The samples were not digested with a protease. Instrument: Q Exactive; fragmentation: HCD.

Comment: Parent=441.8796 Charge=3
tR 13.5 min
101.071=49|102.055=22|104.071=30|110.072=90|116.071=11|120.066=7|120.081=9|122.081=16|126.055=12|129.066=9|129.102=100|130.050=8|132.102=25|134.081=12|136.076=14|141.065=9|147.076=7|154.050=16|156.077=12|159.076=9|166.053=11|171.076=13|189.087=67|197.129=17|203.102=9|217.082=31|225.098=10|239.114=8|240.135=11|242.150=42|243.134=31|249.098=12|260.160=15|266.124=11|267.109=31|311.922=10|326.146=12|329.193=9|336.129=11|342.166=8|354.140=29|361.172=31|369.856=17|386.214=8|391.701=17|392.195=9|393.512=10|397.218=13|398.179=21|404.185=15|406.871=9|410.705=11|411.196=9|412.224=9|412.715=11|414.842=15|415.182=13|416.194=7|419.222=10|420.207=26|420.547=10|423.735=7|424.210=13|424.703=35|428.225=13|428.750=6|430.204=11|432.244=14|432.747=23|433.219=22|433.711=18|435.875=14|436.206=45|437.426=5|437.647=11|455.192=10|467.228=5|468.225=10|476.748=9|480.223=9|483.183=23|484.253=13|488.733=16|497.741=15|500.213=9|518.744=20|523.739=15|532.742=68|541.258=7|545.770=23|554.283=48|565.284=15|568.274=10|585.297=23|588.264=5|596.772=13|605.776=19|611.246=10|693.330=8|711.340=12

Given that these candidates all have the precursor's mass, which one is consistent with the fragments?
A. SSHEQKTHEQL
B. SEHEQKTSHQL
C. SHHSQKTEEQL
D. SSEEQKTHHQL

SEHEQKTSHQL, choice B.

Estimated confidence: 0.99
Peak assignments:
  101.071 immonium Q
  102.055 immonium E
  110.072 immonium H
  132.102 y1
  189.087 a2
  217.082 b2
  242.150 y2-H2O
  243.134 y2-NH3
  260.160 y2
  326.146 a3
  336.129 b3-H2O
  354.140 b3
  361.172 b6-H2O²⁺
  369.856 y9³⁺
  397.218 y3
  412.224 y7-H2O²⁺
  412.715 y7-NH3²⁺
  435.875 precursor-H2O³⁺
  436.206 precursor-NH3³⁺
  455.192 a4
  467.228 y4-NH3
  476.748 y8-H2O²⁺
  483.183 b4
  484.253 y4
  523.739 b9-H2O²⁺
  532.742 b9²⁺
  545.770 y9-NH3²⁺
  554.283 y9²⁺
  568.274 y5-NH3
  585.297 y5
  588.264 b10-NH3²⁺
  596.772 b10²⁺
  611.246 b5